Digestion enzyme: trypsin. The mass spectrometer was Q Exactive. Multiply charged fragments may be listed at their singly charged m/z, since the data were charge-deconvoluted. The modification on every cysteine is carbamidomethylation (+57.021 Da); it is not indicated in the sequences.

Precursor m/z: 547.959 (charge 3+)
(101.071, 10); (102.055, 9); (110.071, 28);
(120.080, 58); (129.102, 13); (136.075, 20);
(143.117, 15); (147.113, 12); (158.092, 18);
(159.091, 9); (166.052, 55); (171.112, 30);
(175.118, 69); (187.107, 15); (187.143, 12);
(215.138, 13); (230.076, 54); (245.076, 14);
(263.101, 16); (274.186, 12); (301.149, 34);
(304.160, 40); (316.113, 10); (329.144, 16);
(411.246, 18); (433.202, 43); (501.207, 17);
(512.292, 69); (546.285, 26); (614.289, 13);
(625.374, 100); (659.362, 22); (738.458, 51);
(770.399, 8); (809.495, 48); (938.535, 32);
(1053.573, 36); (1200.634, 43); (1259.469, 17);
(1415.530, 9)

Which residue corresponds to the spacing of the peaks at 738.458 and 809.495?
The match is alanine (A): gap 71.037, residue mass 71.037.

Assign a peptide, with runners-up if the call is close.
IGGDVFDEAIITHVR (secure)

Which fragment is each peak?
175.12 [y1]; 274.19 [y2]; 411.25 [y3]; 512.29 [y4]; 625.37 [y5]; 738.46 [y6]; 809.50 [y7]; 938.54 [y8]; 1053.57 [y9]; 1200.63 [y10]; 171.11 [b2]; 158.09 [y1-NH3]; 143.12 [a2]; 187.14 [int. IT-CO]; 215.14 [int. IT]; 230.08 [int. GGD]; 245.08 [int. DE]; 263.10 [int. FD]; 316.11 [int. DEA]; 329.14 [int. GGDV]; 102.06 [imm(E)]; 110.07 [imm(H)]; 120.08 [imm(F)]

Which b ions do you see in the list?
b2.

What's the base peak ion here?
Ion y5 is the peak at m/z 625.374: the last 5 residues (ITHVR), charge 1+.

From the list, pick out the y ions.
y1, y2, y3, y4, y5, y6, y7, y8, y9 and y10.